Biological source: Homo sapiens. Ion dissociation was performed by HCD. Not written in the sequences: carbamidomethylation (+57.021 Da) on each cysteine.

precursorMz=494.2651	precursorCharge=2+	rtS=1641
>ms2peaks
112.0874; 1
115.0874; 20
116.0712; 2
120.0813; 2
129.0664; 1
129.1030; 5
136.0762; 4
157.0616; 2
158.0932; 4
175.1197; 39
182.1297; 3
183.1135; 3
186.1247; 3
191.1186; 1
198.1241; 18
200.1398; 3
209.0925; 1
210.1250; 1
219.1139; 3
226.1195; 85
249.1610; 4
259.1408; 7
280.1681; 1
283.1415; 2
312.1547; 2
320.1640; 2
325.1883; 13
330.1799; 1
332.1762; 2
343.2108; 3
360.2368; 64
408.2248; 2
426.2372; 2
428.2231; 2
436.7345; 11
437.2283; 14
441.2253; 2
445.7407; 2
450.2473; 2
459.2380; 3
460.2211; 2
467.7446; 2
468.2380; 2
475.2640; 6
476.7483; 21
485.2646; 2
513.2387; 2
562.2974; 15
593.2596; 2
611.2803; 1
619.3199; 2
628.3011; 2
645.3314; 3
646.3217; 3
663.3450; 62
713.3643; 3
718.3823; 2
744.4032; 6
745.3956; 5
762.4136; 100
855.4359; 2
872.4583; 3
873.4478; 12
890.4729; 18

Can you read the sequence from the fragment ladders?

Since the precursor at m/z 494.2651 has charge 2+, its neutral mass is 986.516 Da.

y-ion series, C-terminus onward, starting at 19.018 (water plus a proton):
y1 175.1197: +156.1019 = R
y3 360.2368: +185.1171 = possibly G + K
y4 475.2640: +115.0272 = D
y5 562.2974: +87.0334 = S
y6 663.3450: +101.0476 = T
y7 762.4136: +99.0686 = V
y8 890.4729: +128.0593 = Q
Delta mass, final y ion to intact peptide (MH+): 97.05 = P

b ions in order from the N-terminus, measured from a proton (1.007):
b2 226.1195: +225.1122 = possibly P + Q
b3 325.1883: +99.0688 = V
b4 426.2372: +101.0489 = T
b6 628.3011: +202.0639 = possibly A + M, or D + S
What is left from the last b ion to MH+ less water: 341.21 = an unresolved gap

These steps get as far as PQVTSD{185.1171}R, leaving the gaps open.

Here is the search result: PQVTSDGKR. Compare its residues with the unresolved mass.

GK accounts for the 185.1171 gap (calc. 185.116).
The peptide's calculated mass is 986.515 Da.

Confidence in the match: confident, 99%
Fragment assignments: y1 at 175.1197, y3 at 360.2368, y4 at 475.2640, y5 at 562.2974, y6 at 663.3450, y6^2+ at 332.1762, y7 at 762.4136, y8 at 890.4729, y8^2+ at 445.7407, b2 at 226.1195, b3 at 325.1883, b4 at 426.2372, b6 at 628.3011, y1-NH3 at 158.0932, y3-NH3 at 343.2108, y6-H2O at 645.3314, y6-NH3 at 646.3217, y7-H2O at 744.4032, y8-H2O at 872.4583, y8-NH3 at 873.4478, y8-H2O^2+ at 436.7345, y8-NH3^2+ at 437.2283, b2-NH3 at 209.0925, b4-H2O at 408.2248, a2 at 198.1241, precursor-H2O^2+ at 485.2646, internal GK at 186.1247, immonium R-NH3 at 112.0874